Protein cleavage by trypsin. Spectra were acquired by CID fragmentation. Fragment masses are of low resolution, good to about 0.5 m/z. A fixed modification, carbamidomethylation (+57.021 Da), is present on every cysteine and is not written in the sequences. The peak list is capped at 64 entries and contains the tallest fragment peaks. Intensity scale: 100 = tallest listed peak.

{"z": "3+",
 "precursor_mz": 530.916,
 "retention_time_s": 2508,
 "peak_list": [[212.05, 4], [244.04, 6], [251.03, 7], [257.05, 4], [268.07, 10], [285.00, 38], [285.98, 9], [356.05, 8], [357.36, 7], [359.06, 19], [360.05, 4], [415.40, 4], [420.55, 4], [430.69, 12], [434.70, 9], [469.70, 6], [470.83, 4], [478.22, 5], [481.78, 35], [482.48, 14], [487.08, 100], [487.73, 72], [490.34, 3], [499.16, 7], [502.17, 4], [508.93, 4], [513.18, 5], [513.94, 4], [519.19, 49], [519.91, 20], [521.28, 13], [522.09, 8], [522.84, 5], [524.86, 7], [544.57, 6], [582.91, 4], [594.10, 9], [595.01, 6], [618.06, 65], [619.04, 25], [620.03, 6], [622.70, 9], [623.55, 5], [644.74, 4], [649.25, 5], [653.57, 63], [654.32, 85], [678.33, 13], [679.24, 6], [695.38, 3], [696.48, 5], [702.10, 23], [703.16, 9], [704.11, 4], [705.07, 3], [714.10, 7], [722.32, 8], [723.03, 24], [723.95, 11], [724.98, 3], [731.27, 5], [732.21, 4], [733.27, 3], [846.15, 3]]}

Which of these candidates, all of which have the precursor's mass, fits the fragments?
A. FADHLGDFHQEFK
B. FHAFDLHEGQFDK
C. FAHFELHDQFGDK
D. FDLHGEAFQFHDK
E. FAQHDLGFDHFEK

Best fit: B
How many b and y ions does each candidate match? 5 for A, 13 for B, 8 for C, 6 for D and 4 for E.

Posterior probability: 0.99
Labelled peaks:
  257.05 a2
  285.00 b2
  356.05 b3
  430.69 y7(2+)
  434.70 b7(2+)
  481.78 y12(3+)
  487.08 y8(2+)
  499.16 b8(2+)
  544.57 y9(2+)
  594.10 y5
  618.06 b5 or y10(2+)
  653.57 y11(2+)
  722.32 y12(2+)
  723.03 y6 or b12(2+)
  731.27 b6